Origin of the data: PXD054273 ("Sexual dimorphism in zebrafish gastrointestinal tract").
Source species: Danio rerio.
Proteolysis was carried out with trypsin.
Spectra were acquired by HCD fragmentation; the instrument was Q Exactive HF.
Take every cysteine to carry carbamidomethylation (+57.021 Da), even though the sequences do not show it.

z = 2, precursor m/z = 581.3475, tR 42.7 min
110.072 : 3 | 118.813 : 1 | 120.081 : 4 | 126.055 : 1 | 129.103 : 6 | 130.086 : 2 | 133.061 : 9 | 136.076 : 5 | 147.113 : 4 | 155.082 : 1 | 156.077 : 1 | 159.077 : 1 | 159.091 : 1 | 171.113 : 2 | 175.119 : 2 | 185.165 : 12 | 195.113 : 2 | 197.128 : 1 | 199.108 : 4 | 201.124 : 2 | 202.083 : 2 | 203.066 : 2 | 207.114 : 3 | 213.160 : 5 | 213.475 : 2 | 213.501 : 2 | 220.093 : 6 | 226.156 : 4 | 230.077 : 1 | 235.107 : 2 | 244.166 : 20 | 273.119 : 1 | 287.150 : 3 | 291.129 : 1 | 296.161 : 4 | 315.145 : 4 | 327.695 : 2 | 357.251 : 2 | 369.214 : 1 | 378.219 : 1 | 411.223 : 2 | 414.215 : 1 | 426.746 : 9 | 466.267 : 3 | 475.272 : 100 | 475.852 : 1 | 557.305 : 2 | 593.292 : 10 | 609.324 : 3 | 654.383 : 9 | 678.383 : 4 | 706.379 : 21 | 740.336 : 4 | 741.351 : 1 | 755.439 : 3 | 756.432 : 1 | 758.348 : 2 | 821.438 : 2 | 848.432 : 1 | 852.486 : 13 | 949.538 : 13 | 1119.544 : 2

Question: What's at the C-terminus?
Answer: It is lysine (K).

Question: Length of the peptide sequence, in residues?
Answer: Residue count: 11.

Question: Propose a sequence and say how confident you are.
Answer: LVPPTPAEIPK (99%)

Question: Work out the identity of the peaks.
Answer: y1-H2O 129.10; y1-NH3 130.09; y1 147.11; int(PT-CO) 171.11; a2 185.17; int(PP) 195.11; int(VP) 197.13; int(PT) 199.11; b2 213.16; y2-H2O 226.16; y2 244.17; int(PPT) 296.16; y6^2 327.70; y3 357.25; y7-H2O^2 369.21; y7^2 378.22; int(PAEI) 411.22; y8^2 426.75; y9-H2O^2 466.27; y9^2 475.27; int(PPTPAE) 593.29; int(PTPAEI) 609.32; y6 654.38; y7 755.44; y8 852.49; y9 949.54

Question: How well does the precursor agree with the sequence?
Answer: The computed m/z is 581.3475; the error is therefore -0.1 ppm.